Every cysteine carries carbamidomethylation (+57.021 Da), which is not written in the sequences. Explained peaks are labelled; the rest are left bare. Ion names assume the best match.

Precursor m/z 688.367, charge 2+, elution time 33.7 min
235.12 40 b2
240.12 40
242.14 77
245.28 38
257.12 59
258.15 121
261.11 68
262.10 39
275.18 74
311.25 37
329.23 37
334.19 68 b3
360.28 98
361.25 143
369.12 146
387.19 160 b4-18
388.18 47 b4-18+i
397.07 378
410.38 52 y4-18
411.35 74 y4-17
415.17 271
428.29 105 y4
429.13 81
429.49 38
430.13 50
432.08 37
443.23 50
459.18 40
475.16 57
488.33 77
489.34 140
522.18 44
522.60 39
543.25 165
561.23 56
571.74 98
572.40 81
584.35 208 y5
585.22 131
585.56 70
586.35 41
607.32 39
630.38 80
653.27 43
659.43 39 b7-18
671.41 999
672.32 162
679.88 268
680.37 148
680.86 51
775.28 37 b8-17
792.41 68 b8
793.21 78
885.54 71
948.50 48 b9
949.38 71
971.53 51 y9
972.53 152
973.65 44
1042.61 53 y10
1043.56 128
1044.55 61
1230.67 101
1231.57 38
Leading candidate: YAVASNADRPLAK (firm, 99%)
Mods: none
Monoisotopic mass: 1374.7256 Da
Bond coverage: 5 of 12
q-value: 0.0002
From protein: NADP-dependent oxidoreductase domain-containing protein (AB1Y20_006665, A0AB34J1F0)
Residues: 300-312
Protein's organism: Prymnesium parvum

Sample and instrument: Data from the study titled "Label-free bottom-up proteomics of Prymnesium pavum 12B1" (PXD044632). The sample derives from Prymnesium parvum. Conditions of this sample: strain: 12B1; material: lyophilized cell pellet; extract: tryptic peptides (urea/SDS lysate). Peptides were produced with trypsin as the protease. The spectra come from Orbitrap Fusion, and fragmentation was by CID. Expect fragment mass errors of up to 0.5 m/z.